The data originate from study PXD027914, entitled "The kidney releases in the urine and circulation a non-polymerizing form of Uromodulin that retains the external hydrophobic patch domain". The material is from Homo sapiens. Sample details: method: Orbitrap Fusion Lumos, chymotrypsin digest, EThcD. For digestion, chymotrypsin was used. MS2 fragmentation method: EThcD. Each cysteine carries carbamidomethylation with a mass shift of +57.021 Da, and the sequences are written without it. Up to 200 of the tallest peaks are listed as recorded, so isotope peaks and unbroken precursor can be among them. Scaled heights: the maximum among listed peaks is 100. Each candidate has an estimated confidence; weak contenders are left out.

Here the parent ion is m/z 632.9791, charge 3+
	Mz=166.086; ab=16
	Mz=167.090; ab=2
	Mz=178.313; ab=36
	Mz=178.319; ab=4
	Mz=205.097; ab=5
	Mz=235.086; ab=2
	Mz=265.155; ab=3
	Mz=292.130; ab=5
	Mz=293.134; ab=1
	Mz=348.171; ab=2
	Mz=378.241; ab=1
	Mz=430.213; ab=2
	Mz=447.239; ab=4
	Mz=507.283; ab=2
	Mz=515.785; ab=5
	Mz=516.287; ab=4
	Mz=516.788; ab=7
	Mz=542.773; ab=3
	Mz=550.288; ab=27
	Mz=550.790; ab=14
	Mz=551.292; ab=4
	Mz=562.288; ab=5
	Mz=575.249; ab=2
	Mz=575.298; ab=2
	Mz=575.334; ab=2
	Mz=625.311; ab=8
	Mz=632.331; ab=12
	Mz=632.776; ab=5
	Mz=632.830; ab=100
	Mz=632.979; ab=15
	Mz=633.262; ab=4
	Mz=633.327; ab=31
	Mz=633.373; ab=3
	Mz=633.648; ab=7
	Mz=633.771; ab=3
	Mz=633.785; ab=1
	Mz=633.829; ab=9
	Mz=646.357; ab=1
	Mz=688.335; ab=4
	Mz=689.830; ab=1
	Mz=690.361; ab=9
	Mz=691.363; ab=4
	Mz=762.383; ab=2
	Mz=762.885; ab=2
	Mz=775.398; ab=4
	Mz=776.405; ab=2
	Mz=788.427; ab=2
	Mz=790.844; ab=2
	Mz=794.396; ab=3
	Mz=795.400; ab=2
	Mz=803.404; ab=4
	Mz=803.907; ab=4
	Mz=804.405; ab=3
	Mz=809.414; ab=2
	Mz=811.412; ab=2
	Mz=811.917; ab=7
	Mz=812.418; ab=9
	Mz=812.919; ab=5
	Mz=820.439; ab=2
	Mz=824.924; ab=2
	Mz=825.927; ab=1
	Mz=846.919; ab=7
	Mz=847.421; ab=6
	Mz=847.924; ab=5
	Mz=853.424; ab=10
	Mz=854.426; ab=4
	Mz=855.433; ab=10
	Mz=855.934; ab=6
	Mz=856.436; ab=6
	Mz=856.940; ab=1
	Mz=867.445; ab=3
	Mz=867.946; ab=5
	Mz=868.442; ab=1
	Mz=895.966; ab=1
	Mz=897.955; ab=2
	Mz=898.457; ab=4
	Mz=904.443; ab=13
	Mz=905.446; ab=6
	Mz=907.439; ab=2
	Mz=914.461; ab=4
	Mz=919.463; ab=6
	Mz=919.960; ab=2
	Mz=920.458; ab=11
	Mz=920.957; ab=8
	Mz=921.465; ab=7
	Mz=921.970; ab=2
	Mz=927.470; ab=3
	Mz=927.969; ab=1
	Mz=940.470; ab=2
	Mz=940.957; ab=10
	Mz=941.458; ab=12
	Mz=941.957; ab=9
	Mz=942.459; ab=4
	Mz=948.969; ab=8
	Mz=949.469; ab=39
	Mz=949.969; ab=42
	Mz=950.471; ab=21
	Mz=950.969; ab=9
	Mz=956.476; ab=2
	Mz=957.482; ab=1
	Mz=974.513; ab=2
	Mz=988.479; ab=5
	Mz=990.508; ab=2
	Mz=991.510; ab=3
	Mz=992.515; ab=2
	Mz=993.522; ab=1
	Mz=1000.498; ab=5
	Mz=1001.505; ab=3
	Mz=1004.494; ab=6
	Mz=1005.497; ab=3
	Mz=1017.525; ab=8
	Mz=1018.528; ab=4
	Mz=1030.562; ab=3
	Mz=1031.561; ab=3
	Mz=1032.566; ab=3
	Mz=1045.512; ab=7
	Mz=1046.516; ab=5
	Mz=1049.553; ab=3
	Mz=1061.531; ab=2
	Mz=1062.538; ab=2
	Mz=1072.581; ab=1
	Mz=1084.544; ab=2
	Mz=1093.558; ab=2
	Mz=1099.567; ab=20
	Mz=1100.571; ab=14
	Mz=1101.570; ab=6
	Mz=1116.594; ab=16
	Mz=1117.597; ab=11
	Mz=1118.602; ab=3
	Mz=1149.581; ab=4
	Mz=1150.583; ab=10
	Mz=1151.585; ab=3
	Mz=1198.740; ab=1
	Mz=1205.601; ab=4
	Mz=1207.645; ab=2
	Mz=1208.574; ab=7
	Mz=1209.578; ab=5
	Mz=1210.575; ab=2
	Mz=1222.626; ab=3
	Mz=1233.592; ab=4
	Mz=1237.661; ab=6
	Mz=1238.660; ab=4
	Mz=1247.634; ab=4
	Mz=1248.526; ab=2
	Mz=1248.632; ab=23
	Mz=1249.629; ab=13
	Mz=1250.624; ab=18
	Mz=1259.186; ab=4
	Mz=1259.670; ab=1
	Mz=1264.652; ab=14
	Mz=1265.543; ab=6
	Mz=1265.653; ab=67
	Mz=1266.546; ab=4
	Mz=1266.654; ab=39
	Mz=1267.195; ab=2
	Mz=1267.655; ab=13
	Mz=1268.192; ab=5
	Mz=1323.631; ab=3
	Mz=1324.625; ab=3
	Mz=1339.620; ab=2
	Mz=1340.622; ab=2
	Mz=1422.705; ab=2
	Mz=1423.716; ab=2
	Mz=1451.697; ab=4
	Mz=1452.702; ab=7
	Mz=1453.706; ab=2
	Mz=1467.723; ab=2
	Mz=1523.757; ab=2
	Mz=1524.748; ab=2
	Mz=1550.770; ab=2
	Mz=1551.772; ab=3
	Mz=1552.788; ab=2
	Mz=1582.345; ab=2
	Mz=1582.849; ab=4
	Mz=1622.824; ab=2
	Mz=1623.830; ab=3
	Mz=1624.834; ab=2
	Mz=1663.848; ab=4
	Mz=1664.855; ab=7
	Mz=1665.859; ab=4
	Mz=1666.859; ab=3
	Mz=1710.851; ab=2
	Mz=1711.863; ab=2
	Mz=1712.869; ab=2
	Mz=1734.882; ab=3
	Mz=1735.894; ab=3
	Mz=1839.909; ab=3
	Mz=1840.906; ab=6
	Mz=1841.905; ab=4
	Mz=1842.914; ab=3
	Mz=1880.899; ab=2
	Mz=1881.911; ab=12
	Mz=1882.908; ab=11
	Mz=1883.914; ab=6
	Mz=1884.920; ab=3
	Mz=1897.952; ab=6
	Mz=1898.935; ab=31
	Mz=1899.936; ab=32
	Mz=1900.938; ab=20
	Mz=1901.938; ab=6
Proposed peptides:
1. GCLVKDYFPEPVTVSW 0.99
PTMs: only the fixed ones | Share of listed intensity explained: 20% | Backbone bonds with an ion: 13 of 15 | Residues the ladder does not order: P9-P11
Annotation: 205.097 y1, 235.086 c2, 292.130 y2, 293.134 y2 iso1, 348.171 c3, 430.213 b4, 447.239 c4, 575.298 z5, 575.334 c5, 632.979 p^3, 690.361 c6, 691.363 c6 iso1, 762.383 c13^2, 762.885 c13^2 iso1, 794.396 b14-H2O^2, 803.404 b14^2, 803.907 b14^2 iso1, 804.405 b14^2 iso2, 811.917 c14^2, 812.418 c14^2 iso1, 812.919 c14^2 iso2, 846.919 b15^2, 847.421 b15^2 iso1, 847.924 b15^2 iso2, 853.424 c7, 854.426 c7 iso1, 855.433 c15^2, 855.934 c15^2 iso1, 856.436 c15^2 iso2, 856.940 c15^2 iso3, 914.461 y8, 948.969 p^2, 1000.498 c8, 1001.505 c8 iso1, 1045.512 z9, 1046.516 z9+H, 1061.531 y9, 1062.538 y9 iso1, 1208.574 z10, 1209.578 z10+H, 1210.575 z10+H iso1, 1323.631 c11, 1324.625 c11 iso1, 1339.620 y11, 1340.622 y11 iso1, 1422.705 c12, 1423.716 c12 iso1, 1451.697 z12, 1452.702 z12+H, 1453.706 z12+H iso1, 1467.723 y12, 1523.757 c13, 1524.748 c13 iso1, 1550.770 z13, 1551.772 z13+H, 1552.788 z13+H iso1, 1622.824 c14, 1623.830 c14 iso1, 1624.834 c14 iso2, 1663.848 z14, 1664.855 z14+H, 1665.859 z14+H iso1, 1666.859 z14+H iso2, 1839.909 y15, 1840.906 y15 iso1, 1841.905 y15 iso2, 1842.914 y15 iso3